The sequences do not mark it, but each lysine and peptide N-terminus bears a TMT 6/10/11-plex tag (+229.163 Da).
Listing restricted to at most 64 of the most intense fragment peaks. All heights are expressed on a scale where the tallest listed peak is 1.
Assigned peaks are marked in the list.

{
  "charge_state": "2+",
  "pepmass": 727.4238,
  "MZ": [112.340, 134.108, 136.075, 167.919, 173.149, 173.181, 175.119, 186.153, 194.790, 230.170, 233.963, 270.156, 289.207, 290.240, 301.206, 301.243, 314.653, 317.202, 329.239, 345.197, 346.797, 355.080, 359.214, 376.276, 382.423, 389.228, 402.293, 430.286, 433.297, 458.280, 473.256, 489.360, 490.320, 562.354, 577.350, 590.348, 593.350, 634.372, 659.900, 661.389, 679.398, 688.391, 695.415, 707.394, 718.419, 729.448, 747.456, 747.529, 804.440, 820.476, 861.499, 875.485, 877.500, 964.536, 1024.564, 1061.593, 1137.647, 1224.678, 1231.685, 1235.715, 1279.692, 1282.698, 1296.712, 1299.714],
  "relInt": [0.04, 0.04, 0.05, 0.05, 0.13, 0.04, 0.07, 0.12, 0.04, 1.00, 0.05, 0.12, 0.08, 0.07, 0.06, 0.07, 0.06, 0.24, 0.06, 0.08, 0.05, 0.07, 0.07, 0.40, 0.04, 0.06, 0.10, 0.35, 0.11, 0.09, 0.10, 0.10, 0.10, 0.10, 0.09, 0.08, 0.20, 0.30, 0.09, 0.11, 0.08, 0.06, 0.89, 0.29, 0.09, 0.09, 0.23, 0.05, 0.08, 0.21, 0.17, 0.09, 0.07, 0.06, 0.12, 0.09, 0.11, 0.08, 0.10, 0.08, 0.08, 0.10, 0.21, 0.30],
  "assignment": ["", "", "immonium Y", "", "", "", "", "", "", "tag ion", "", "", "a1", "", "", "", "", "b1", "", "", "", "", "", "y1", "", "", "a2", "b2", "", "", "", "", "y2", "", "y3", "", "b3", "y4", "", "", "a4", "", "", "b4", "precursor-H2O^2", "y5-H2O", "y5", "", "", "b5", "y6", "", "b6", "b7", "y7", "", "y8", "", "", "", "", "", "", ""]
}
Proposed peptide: SLYNLGSNK (99%)
Modifications: only the fixed ones | Monoisotopic mass: 1452.8342 Da | Cleavages seen: 8 of 8 | Precursor neutral mass: 1452.833 Da

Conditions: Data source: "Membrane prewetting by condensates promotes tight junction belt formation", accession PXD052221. The sample comes from Canis lupus familiaris. APEX2 biotin-phenol labelling, SP3 digestion with trypsin, TMT10plex labelling, high-pH fractionation into 6 fractions, nanoLC on Orbitrap Fusion Lumos, data-dependent acquisition. The sample: strain: MDCK-II. Digestion of the proteins employed trypsin. For these measurements the instrument was Orbitrap Fusion Lumos.